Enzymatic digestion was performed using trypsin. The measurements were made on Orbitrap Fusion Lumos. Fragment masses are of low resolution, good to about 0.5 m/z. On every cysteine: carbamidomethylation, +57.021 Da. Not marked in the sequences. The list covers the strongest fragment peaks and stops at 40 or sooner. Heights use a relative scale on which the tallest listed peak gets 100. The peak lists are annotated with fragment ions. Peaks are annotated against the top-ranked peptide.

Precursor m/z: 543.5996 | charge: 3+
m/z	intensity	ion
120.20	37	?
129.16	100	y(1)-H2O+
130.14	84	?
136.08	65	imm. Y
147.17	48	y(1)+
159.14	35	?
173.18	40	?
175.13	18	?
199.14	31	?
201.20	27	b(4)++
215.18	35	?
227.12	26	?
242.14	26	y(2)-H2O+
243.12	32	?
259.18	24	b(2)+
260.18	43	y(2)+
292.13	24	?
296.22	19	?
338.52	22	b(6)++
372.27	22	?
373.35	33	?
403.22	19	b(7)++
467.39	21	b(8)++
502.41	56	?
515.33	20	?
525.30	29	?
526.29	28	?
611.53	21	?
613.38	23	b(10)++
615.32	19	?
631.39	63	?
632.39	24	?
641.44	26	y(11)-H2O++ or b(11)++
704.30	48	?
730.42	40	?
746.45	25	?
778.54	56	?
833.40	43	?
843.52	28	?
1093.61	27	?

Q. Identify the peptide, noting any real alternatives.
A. EEAAKM[Oxidation]EKEYGSLK
Estimated confidence: 99%